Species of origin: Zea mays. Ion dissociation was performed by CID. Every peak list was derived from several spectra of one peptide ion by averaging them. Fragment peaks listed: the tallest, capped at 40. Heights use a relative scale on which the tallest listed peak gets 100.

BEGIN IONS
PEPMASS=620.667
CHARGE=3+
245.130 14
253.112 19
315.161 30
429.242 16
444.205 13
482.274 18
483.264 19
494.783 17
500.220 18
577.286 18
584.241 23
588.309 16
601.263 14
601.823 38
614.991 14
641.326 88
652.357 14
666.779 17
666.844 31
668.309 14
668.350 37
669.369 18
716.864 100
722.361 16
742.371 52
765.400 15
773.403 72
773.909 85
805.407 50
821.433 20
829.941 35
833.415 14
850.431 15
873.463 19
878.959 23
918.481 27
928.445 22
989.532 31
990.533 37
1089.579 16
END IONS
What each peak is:
m/z 315.161: b3
m/z 444.205: internal TENV
m/z 482.274: y4
m/z 601.823: y10++
m/z 668.350: y5
m/z 716.864: y12++
m/z 773.403: y13++
m/z 773.909: y13++ iso1
m/z 805.407: y6
m/z 821.433: y14-NH3++
m/z 829.941: y14++
m/z 873.463: y15++
m/z 918.481: y7
m/z 989.532: y8
m/z 990.533: y8 iso1
Candidate peptides:
* NSLLTENVAIHWHGIR: 99%
Mods: none | Chemical formula: C83H130N26O23 | Calculated monoisotopic mass: 1858.9802 Da | Intensity explained: 53% | Backbone bonds with an ion: 10 of 15 | Order not shown by the fragments: T5-E6, N7-V8, H13-R16